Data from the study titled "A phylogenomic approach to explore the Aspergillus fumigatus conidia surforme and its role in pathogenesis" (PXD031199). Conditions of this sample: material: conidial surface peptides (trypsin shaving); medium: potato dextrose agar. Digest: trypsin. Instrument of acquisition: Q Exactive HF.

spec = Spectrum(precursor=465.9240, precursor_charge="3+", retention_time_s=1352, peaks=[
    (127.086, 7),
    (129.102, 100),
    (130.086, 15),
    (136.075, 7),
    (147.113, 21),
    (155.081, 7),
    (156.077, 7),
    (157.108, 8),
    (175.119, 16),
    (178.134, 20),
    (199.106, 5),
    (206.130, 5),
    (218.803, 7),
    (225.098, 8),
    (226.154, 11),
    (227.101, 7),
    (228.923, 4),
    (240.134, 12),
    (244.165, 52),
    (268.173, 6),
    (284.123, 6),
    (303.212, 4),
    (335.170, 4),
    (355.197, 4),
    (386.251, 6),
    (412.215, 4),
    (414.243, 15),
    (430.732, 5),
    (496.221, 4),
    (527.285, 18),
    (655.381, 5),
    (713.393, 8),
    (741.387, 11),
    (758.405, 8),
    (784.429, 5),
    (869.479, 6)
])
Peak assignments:
147.113 → y1 +K
244.165 → y2 +P
527.285 → y5 +GPE
655.381 → y6 +K
784.429 → y7 +E
414.243 → b3 +RKE
741.387 → b6 +PTE
869.479 → b7 +K
129.102 → y1-H2O
130.086 → y1-NH3
226.154 → y2-H2O
355.197 → y3-H2O
268.173 → b2-NH3
386.251 → a3
713.393 → a6
284.123 → internal GPE
Sequence: RKEPTEKGPEPK
How sure: 0.99
Mods: none | Calculated monoisotopic mass: 1394.7518 Da | Mass error: -1.1 ppm